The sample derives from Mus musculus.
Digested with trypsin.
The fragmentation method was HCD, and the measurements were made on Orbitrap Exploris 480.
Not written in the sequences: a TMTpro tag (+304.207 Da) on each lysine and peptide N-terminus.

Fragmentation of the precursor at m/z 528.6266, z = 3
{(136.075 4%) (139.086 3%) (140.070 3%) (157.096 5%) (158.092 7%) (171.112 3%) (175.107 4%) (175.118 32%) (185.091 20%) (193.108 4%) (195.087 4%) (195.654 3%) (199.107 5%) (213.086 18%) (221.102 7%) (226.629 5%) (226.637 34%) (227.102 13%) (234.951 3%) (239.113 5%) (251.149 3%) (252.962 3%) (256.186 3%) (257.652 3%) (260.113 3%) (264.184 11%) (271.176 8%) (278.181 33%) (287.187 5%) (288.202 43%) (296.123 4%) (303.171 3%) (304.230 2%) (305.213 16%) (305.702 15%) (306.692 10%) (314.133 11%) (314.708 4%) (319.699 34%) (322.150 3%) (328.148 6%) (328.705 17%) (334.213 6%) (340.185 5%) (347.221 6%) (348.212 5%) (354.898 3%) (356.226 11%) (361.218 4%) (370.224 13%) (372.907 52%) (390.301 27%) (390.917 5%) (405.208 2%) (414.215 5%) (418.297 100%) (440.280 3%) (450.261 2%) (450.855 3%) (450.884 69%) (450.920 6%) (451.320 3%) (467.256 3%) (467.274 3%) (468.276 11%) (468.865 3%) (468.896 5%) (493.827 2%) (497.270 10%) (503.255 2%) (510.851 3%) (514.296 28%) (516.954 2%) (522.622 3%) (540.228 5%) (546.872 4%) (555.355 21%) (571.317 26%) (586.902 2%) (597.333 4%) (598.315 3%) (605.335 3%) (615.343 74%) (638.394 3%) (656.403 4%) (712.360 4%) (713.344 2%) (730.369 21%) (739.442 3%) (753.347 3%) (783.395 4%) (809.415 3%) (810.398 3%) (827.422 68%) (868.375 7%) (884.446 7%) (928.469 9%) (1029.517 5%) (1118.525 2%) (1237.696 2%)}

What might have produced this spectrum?
IHTTPDTPEIR (confidence 99%)

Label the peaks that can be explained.
y1-NH3 at 158.09 | int(TP-CO) at 171.11 | y1 at 175.12 | int(PD-CO) at 185.09 | int(TP) at 199.11 | int(PD) at 213.09 | int(HT-H2O) at 221.10 | int(PE) at 227.10 | int(HT) at 239.11 | y4²⁺ at 257.65 | y2-NH3 at 271.18 | b2²⁺ at 278.18 | y2 at 288.20 | int(TPD-H2O) at 296.12 | intact tag at 305.21 | int(TPD) at 314.13 | b3-H2O²⁺ at 319.70 | int(TPE) at 328.15 | b3²⁺ at 328.71 | int(PEI) at 340.19 | b4-H2O²⁺ at 370.22 | a1 at 390.30 | y7-H2O²⁺ at 405.21 | y7²⁺ at 414.22 | b1 at 418.30 | y4-NH3 at 497.27 | y4 at 514.30 | precursor-H2O³⁺ at 522.62 | int(PDTPE) at 540.23 | b2 at 555.36 | y5-H2O at 597.33 | y5-NH3 at 598.32 | y5 at 615.34 | b3-H2O at 638.39 | b3 at 656.40 | y6-H2O at 712.36 | y6-NH3 at 713.34 | y6 at 730.37 | b4-H2O at 739.44 | y7-H2O at 809.42 | y7-NH3 at 810.40 | y7 at 827.42 | y8 at 928.47 | y9 at 1029.52
Likely co-fragmented peptide: YHLDSYEQAR/3 at m/z 529.27, with y4 at 503.26 | b2 at 605.34 | y6 at 753.35 | y7 at 868.38 | y9 at 1118.53